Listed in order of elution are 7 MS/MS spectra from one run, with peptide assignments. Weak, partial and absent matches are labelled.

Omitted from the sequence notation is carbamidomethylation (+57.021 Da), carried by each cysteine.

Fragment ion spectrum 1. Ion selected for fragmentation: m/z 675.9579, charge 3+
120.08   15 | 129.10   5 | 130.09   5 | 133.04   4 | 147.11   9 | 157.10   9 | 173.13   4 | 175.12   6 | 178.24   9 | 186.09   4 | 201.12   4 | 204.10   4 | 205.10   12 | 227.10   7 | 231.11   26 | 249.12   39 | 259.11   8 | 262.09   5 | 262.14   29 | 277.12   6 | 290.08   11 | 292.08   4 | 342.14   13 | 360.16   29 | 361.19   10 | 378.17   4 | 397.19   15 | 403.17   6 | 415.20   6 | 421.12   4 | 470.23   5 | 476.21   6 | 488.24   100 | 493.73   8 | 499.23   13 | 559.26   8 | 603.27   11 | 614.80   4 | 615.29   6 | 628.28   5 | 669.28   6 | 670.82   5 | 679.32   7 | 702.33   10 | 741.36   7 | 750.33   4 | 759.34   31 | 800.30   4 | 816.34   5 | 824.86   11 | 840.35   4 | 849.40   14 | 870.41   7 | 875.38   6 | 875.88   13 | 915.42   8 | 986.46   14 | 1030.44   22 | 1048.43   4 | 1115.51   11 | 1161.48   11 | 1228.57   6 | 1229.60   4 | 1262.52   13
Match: EFTMCEIEHFVDPEDK
Match confidence: very high, 99%
Modified residues: only the fixed ones | Calculated mass: 2024.8496 Da | Matched intensity: 65% | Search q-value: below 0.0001 | Protein: Glycine--tRNA ligase (gars-1, Q10039)
Ion assignments:
120.08   15 [imm(F)] | 129.10   5 [y1-H2O] | 130.09   5 [y1-NH3] | 133.04   4 [imm(C(cam))] | 147.11   9 [y1] | 157.10   9 [n/a] | 173.13   4 [n/a] | 175.12   6 [n/a] | 178.24   9 [n/a] | 186.09   4 [n/a] | 201.12   4 [n/a] | 204.10   4 [n/a] | 205.10   12 [n/a] | 227.10   7 [int(PE)] | 231.11   26 [n/a] | 249.12   39 [a2] | 259.11   8 [b2-H2O] | 262.09   5 [int(CE-CO)] | 262.14   29 [y2] | 277.12   6 [b2] | 290.08   11 [int(CE)] | 292.08   4 [int(MC)] | 342.14   13 [n/a] | 360.16   29 [b3-H2O] | 361.19   10 [n/a] | 378.17   4 [b3] | 397.19   15 [n/a] | 403.17   6 [int(CEI)] | 415.20   6 [n/a] | 421.12   4 [int(MCE)] | 470.23   5 [y4-H2O] | 476.21   6 [n/a] | 488.24   100 [y4] | 493.73   8 [y8++] | 499.23   13 [int(HFVD)] | 559.26   8 [n/a] | 603.27   11 [y5] | 614.80   4 [y10++] | 615.29   6 [y10++ isotope] | 628.28   5 [n/a] | 669.28   6 [n/a] | 670.82   5 [y11-NH3++] | 679.32   7 [y11++] | 702.33   10 [y6] | 741.36   7 [n/a] | 750.33   4 [y12-H2O++] | 759.34   31 [y12++] | 800.30   4 [n/a] | 816.34   5 [y13-NH3++] | 824.86   11 [y13++] | 840.35   4 [n/a] | 849.40   14 [y7] | 870.41   7 [n/a] | 875.38   6 [y14++] | 875.88   13 [n/a] | 915.42   8 [n/a] | 986.46   14 [y8] | 1030.44   22 [n/a] | 1048.43   4 [n/a] | 1115.51   11 [y9] | 1161.48   11 [n/a] | 1228.57   6 [n/a] | 1229.60   4 [n/a] | 1262.52   13 [n/a]

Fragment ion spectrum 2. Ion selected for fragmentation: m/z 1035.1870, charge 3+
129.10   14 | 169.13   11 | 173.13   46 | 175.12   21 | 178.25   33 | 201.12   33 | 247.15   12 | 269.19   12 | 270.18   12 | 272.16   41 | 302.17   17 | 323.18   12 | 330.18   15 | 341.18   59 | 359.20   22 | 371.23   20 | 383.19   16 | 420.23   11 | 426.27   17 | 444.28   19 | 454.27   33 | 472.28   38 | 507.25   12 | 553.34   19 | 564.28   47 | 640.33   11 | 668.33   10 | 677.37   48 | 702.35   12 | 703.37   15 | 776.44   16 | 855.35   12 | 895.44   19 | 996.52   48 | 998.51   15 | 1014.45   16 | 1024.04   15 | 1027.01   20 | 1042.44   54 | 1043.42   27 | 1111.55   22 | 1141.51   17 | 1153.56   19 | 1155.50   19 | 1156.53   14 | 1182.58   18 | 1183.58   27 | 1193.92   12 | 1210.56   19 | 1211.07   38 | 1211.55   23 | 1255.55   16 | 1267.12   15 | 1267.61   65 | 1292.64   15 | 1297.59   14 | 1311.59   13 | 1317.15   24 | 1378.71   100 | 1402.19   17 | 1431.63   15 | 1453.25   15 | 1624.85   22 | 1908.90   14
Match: SLTGLVIDSGDGVTHCIPVADGYVIGSCIK
Match confidence: very high, 99%
Modified residues: only the fixed ones | Calculated mass: 3102.5366 Da | Matched intensity: 51% | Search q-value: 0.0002 | Protein: Actin-related protein 3 (arx-1, Q9N4I0)
Ion assignments:
129.10   14 [y1-H2O] | 169.13   11 [n/a] | 173.13   46 [a2] | 175.12   21 [n/a] | 178.25   33 [n/a] | 201.12   33 [b2] | 247.15   12 [n/a] | 269.19   12 [n/a] | 270.18   12 [int(GLV)] | 272.16   41 [int(LTG)] | 302.17   17 [b3] | 323.18   12 [n/a] | 330.18   15 [y6-H2O++] | 341.18   59 [b4-H2O] | 359.20   22 [b4] | 371.23   20 [int(TGLV)] | 383.19   16 [int(PVAD)] | 420.23   11 [y3] | 426.27   17 [n/a] | 444.28   19 [a5] | 454.27   33 [b5-H2O] | 472.28   38 [b5] | 507.25   12 [y4] | 553.34   19 [b6-H2O] | 564.28   47 [y5] | 640.33   11 [n/a] | 668.33   10 [n/a] | 677.37   48 [y6] | 702.35   12 [n/a] | 703.37   15 [n/a] | 776.44   16 [y7] | 855.35   12 [n/a] | 895.44   19 [n/a] | 996.52   48 [y9] | 998.51   15 [n/a] | 1014.45   16 [n/a] | 1024.04   15 [n/a] | 1027.01   20 [n/a] | 1042.44   54 [n/a] | 1043.42   27 [n/a] | 1111.55   22 [y10] | 1141.51   17 [n/a] | 1153.56   19 [n/a] | 1155.50   19 [n/a] | 1156.53   14 [n/a] | 1182.58   18 [y11] | 1183.58   27 [n/a] | 1193.92   12 [n/a] | 1210.56   19 [y23++] | 1211.07   38 [n/a] | 1211.55   23 [n/a] | 1255.55   16 [n/a] | 1267.12   15 [y24++] | 1267.61   65 [n/a] | 1292.64   15 [n/a] | 1297.59   14 [n/a] | 1311.59   13 [n/a] | 1317.15   24 [n/a] | 1378.71   100 [y13] | 1402.19   17 [n/a] | 1431.63   15 [n/a] | 1453.25   15 [n/a] | 1624.85   22 [n/a] | 1908.90   14 [n/a]

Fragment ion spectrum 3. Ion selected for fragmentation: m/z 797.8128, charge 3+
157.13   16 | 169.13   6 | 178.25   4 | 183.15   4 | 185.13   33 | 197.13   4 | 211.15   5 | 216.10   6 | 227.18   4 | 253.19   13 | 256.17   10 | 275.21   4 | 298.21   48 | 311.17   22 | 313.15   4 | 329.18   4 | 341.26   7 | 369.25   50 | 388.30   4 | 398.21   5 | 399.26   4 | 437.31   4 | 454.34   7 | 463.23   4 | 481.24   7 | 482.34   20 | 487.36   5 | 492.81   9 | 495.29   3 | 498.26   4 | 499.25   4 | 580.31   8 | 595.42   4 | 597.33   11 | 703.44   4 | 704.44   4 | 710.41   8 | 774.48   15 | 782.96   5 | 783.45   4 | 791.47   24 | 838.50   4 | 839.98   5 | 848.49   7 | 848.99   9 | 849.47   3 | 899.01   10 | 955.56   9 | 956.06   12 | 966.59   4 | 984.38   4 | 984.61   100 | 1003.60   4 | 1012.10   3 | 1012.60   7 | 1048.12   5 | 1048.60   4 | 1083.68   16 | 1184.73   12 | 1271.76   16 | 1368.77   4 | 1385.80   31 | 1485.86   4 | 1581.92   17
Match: ALIAIITNPVNSTVPIASEVLKK
Match confidence: very high, 99%
Modified residues: none | Calculated mass: 2390.4148 Da | Matched intensity: 85% | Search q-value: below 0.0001 | Protein: Malate dehydrogenase, mitochondrial (mdh-2, O02640)
Ion assignments:
157.13   16 [a2] | 169.13   6 [int(PV-CO)] | 178.25   4 [n/a] | 183.15   4 [int(PI-CO)] | 185.13   33 [b2] | 197.13   4 [int(PV)] | 211.15   5 [int(PI)] | 216.10   6 [int(TN)] | 227.18   4 [int(LI)] | 253.19   13 [n/a] | 256.17   10 [n/a] | 275.21   4 [y2] | 298.21   48 [b3] | 311.17   22 [int(NPV)] | 313.15   4 [int(TNP)] | 329.18   4 [int(ITN)] | 341.26   7 [a4] | 369.25   50 [b4] | 388.30   4 [y3] | 398.21   5 [int(PVNS)] | 399.26   4 [int(AIIT)] | 437.31   4 [n/a] | 454.34   7 [a5] | 463.23   4 [n/a] | 481.24   7 [n/a] | 482.34   20 [b5] | 487.36   5 [y4] | 492.81   9 [y9++] | 495.29   3 [n/a] | 498.26   4 [int(PIASE)] | 499.25   4 [int(PVNST)] | 580.31   8 [n/a] | 595.42   4 [b6] | 597.33   11 [int(PIASEV)] | 703.44   4 [y6] | 704.44   4 [n/a] | 710.41   8 [n/a] | 774.48   15 [y7] | 782.96   5 [y15-NH3++] | 783.45   4 [n/a] | 791.47   24 [y15++] | 838.50   4 [n/a] | 839.98   5 [y16-NH3++] | 848.49   7 [y16++] | 848.99   9 [n/a] | 849.47   3 [n/a] | 899.01   10 [y17++] | 955.56   9 [y18++] | 956.06   12 [y18++ isotope] | 966.59   4 [y9-H2O] | 984.38   4 [n/a] | 984.61   100 [y9] | 1003.60   4 [y19-NH3++] | 1012.10   3 [y19++] | 1012.60   7 [y19++ isotope] | 1048.12   5 [n/a] | 1048.60   4 [n/a] | 1083.68   16 [y10] | 1184.73   12 [y11] | 1271.76   16 [y12] | 1368.77   4 [y13-NH3] | 1385.80   31 [y13] | 1485.86   4 [n/a] | 1581.92   17 [y15]

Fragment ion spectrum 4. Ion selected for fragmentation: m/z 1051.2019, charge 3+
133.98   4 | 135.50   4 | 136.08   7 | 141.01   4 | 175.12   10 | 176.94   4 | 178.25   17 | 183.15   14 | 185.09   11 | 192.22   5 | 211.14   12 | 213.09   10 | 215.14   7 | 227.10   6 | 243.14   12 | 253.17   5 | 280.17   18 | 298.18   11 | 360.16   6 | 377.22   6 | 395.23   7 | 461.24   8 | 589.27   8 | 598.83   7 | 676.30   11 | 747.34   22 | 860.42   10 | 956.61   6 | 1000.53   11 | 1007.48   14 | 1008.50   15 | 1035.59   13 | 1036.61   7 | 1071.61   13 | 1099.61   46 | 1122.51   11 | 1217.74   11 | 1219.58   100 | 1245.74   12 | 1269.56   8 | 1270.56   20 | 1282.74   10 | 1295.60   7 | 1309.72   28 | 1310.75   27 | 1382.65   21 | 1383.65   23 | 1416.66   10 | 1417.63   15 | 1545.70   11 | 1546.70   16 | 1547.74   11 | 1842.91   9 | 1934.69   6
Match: LRPFM(+15.99)EPIVPLPSIYYPDFIASNQGDR
Match confidence: very high, 99%
Modified residues: oxidation on M5 | Calculated mass: 3150.5848 Da | Matched intensity: 67% | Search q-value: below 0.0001 | Protein: Inositol-3-phosphate synthase (inos-1, G5ED01)
Ion assignments:
133.98   4 [n/a] | 135.50   4 [n/a] | 136.08   7 [imm(Y)] | 141.01   4 [n/a] | 175.12   10 [y1] | 176.94   4 [n/a] | 178.25   17 [n/a] | 183.15   14 [int(PI-CO)] | 185.09   11 [int(PS)] | 192.22   5 [n/a] | 211.14   12 [int(PI)] | 213.09   10 [int(PD)] | 215.14   7 [n/a] | 227.10   6 [int(EP)] | 243.14   12 [n/a] | 253.17   5 [b2-NH3] | 280.17   18 [int(LPS-H2O)] | 298.18   11 [int(LPS)] | 360.16   6 [int(PDF)] | 377.22   6 [n/a] | 395.23   7 [int(PLPS)] | 461.24   8 [int(PSIY)] | 589.27   8 [y5] | 598.83   7 [b10++] | 676.30   11 [y6] | 747.34   22 [y7] | 860.42   10 [y8] | 956.61   6 [n/a] | 1000.53   11 [b8] | 1007.48   14 [y9] | 1008.50   15 [n/a] | 1035.59   13 [n/a] | 1036.61   7 [n/a] | 1071.61   13 [a9] | 1099.61   46 [b9] | 1122.51   11 [y10] | 1217.74   11 [n/a] | 1219.58   100 [y11] | 1245.74   12 [b11-CH4SO] | 1269.56   8 [n/a] | 1270.56   20 [n/a] | 1282.74   10 [n/a] | 1295.60   7 [n/a] | 1309.72   28 [b11] | 1310.75   27 [n/a] | 1382.65   21 [y12] | 1383.65   23 [y12 isotope] | 1416.66   10 [n/a] | 1417.63   15 [n/a] | 1545.70   11 [y13] | 1546.70   16 [y13 isotope] | 1547.74   11 [n/a] | 1842.91   9 [n/a] | 1934.69   6 [n/a]

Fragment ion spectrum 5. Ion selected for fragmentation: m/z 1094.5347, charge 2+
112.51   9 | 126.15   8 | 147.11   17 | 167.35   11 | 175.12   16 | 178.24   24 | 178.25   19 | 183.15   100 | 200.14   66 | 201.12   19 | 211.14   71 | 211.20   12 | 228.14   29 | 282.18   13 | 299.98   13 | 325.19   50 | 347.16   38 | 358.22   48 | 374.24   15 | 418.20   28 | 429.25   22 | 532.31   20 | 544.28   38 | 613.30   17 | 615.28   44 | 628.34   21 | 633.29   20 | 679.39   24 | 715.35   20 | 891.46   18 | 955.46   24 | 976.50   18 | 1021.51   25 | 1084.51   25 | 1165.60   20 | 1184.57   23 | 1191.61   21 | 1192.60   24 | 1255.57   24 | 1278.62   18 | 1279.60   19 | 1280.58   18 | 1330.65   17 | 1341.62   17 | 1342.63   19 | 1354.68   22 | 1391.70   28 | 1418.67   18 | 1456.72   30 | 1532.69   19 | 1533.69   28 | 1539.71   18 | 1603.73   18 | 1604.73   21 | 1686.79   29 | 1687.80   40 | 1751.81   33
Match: NLPIFADSFVEM(+15.99)EFGTGAVK
Match confidence: very high, 99%
Modified residues: oxidation on M12 | Calculated mass: 2187.0558 Da | Matched intensity: 34% | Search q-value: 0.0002 | Protein: Valine--tRNA ligase (glp-4, Q9U1Q4)
Ion assignments:
112.51   9 [n/a] | 126.15   8 [n/a] | 147.11   17 [y1] | 167.35   11 [n/a] | 175.12   16 [n/a] | 178.24   24 [n/a] | 178.25   19 [n/a] | 183.15   100 [n/a] | 200.14   66 [a2] | 201.12   19 [n/a] | 211.14   71 [n/a] | 211.20   12 [n/a] | 228.14   29 [b2] | 282.18   13 [n/a] | 299.98   13 [n/a] | 325.19   50 [b3] | 347.16   38 [n/a] | 358.22   48 [int(PIF)] | 374.24   15 [y4] | 418.20   28 [n/a] | 429.25   22 [int(PIFA)] | 532.31   20 [y6] | 544.28   38 [int(PIFAD)] | 613.30   17 [n/a] | 615.28   44 [n/a] | 628.34   21 [n/a] | 633.29   20 [n/a] | 679.39   24 [y7] | 715.35   20 [n/a] | 891.46   18 [y9-CH4SO] | 955.46   24 [y9] | 976.50   18 [n/a] | 1021.51   25 [n/a] | 1084.51   25 [y10] | 1165.60   20 [n/a] | 1184.57   23 [n/a] | 1191.61   21 [n/a] | 1192.60   24 [n/a] | 1255.57   24 [n/a] | 1278.62   18 [n/a] | 1279.60   19 [n/a] | 1280.58   18 [n/a] | 1330.65   17 [y12] | 1341.62   17 [n/a] | 1342.63   19 [n/a] | 1354.68   22 [n/a] | 1391.70   28 [n/a] | 1418.67   18 [n/a] | 1456.72   30 [n/a] | 1532.69   19 [y14] | 1533.69   28 [y14 isotope] | 1539.71   18 [n/a] | 1603.73   18 [y15] | 1604.73   21 [y15 isotope] | 1686.79   29 [n/a] | 1687.80   40 [n/a] | 1751.81   33 [n/a]

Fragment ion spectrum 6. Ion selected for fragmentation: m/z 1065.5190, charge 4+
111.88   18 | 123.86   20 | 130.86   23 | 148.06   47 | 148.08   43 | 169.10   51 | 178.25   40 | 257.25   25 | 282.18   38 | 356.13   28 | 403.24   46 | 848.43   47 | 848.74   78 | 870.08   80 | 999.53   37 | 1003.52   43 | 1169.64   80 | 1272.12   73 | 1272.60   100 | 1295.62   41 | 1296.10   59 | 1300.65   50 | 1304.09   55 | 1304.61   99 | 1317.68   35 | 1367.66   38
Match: LLGDPNLEFVAM(+15.99)PALAPPEVQMDPAM(+15.99)IAEYEKDLDNAAK
Match confidence: very low, 25%
Other possibilities: LLGDPNLEFVAM(+15.99)PALAPPEVQM(+15.99)DPAMIAEYEKDLDNAAK, very low, 20%; LLGDPNLEFVAMPALAPPEVQM(+15.99)DPAM(+15.99)IAEYEKDLDNAAK, very low, 15%; other, low, 40%
Ion assignments, taking the likeliest candidate:
111.88   18 [n/a] | 123.86   20 [n/a] | 130.86   23 [n/a] | 148.06   47 [n/a] | 148.08   43 [n/a] | 169.10   51 [n/a] | 178.25   40 [n/a] | 257.25   25 [n/a] | 282.18   38 [n/a] | 356.13   28 [n/a] | 403.24   46 [y4] | 848.43   47 [n/a] | 848.74   78 [n/a] | 870.08   80 [n/a] | 999.53   37 [b9] | 1003.52   43 [y9] | 1169.64   80 [b11] | 1272.12   73 [n/a] | 1272.60   100 [n/a] | 1295.62   41 [y11] | 1296.10   59 [y23++] | 1300.65   50 [n/a] | 1304.09   55 [n/a] | 1304.61   99 [n/a] | 1317.68   35 [n/a] | 1367.66   38 [n/a]

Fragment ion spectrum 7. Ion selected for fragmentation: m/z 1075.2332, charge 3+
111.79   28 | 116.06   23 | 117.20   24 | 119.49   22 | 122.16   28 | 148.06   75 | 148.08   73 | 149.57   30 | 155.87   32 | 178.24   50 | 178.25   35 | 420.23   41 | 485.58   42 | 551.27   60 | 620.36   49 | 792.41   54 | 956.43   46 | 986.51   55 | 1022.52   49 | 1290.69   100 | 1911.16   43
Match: AVGESVAKPLQYYSNNLVASLNLIQMCLK
Match confidence: low, 60%
Other possibilities: other, low, 40%
Ion assignments:
111.79   28 [n/a] | 116.06   23 [n/a] | 117.20   24 [n/a] | 119.49   22 [n/a] | 122.16   28 [n/a] | 148.06   75 [n/a] | 148.08   73 [n/a] | 149.57   30 [n/a] | 155.87   32 [n/a] | 178.24   50 [n/a] | 178.25   35 [n/a] | 420.23   41 [y3] | 485.58   42 [n/a] | 551.27   60 [y4] | 620.36   49 [n/a] | 792.41   54 [y6] | 956.43   46 [n/a] | 986.51   55 [n/a] | 1022.52   49 [n/a] | 1290.69   100 [y11] | 1911.16   43 [n/a]

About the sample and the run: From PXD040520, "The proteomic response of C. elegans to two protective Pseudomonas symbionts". The sample was sourced from Caenorhabditis elegans. The sample: material: whole body; genotype: wild type; treatment: Pseudomonas lurida MYb11; time: 12 h post L4 (young adult); medium: peptone-free medium plates. Proteins were cut into peptides with trypsin. Fragmentation was carried out by HCD, with Orbitrap Fusion Lumos as the instrument.